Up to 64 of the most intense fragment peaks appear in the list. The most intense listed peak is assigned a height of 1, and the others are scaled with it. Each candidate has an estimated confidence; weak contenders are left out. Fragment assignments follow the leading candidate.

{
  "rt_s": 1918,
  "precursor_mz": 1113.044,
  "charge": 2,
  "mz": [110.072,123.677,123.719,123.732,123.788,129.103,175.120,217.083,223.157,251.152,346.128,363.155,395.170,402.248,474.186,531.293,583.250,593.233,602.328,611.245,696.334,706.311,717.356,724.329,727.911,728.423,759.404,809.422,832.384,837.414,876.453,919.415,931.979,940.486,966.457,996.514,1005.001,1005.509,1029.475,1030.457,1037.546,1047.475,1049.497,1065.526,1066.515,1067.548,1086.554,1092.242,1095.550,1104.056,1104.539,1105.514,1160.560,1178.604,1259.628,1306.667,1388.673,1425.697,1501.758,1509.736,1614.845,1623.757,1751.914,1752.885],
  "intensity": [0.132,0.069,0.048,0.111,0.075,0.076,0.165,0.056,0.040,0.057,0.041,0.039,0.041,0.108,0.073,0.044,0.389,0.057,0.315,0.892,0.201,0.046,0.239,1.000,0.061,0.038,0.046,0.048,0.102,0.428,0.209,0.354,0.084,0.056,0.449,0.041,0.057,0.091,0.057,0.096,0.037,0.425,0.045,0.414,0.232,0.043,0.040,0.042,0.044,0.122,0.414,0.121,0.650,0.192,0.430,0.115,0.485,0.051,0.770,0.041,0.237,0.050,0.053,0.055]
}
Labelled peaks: 175.120 y1 | 402.248 y3 | 531.293 y4 | 602.328 y5 | 717.356 y6 | 832.384 y7 | 919.415 y8 | 1047.475 y9 | 1160.560 y10 | 1259.628 y11 | 1388.673 y12 | 1501.758 y13 | 1614.845 y14 | 1751.914 y15 | 876.453 y15 2+ | 940.486 y16 2+ | 1005.001 y17 2+ | 217.083 b2 | 346.128 b3 | 474.186 b4 | 611.245 b5 | 724.329 b6 | 837.414 b7 | 966.457 b8 | 1065.526 b9 | 1178.604 b10 | 1306.667 b11 | 1623.757 b14 | 1030.457 y9-NH3 | 931.979 y16-NH3 2+ | 593.233 b5-H2O | 583.250 a5 | 696.334 a6 | 809.422 a7 | 1104.539 prec-NH3 2+ | 223.157 int(HI-CO) | 251.152 int(HI) | 395.170 int(EQH) | 110.072 immonium H | 1005.509 y17 2+ M+1
Ranking:
#1 SEEQHILEVLQSDDAEQVR | 99%
Mods: none
Share of listed intensity explained: 86%
Cleavages seen: 16 of 18
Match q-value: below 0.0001
Protein match: PBS lyase HEAT domain protein repeat-containing protein (DVU_2077, Q72AC0)

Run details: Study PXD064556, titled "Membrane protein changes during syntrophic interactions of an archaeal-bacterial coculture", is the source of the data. Species in the dataset: Nitratidesulfovibrio vulgaris str. Hildenborough and Methanococcus maripaludis S2. Cleavage enzyme: trypsin. Spectra were recorded on Orbitrap Exploris 480 using HCD fragmentation.